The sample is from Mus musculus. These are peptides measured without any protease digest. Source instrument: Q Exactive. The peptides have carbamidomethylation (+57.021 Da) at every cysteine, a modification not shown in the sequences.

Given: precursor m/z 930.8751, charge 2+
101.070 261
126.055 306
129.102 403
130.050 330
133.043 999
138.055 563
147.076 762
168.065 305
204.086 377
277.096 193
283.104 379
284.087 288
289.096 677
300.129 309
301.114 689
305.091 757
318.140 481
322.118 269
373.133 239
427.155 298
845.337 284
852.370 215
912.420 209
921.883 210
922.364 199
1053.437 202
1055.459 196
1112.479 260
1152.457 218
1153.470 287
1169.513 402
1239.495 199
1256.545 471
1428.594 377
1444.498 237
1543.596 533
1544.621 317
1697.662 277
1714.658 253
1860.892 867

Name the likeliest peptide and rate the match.
1) SGCQGDSGGPLHCMVNGQ (99%)

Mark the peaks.
147.076,y1
318.140,y3
845.337,y7
1055.459,y9
1112.479,y10
1169.513,y11
1256.545,y12
1428.594,y14
305.091,b3
1153.470,b12
1543.596,b15
1714.658,b17
130.050,y1-NH3
300.129,y3-H2O
301.114,y3-NH3
1697.662,b17-NH3
277.096,a3
922.364,parent-NH3 2+
289.096,int CQ
101.070,imm Q
133.043,imm C(cam)

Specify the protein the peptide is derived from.
Chymotrypsin-like elastase family member 1 (Cela1, Q91X79), residues 208 to 225.

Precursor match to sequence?
The calculated value is m/z 930.8747, and the resulting error is +0.4 ppm.

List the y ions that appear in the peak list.
y1, y3, y7, y9, y10, y11, y12 and y14.

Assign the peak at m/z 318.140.
The annotation at m/z 318.140 is y3, which stands for the last 3 residues (NGQ), charge 1+.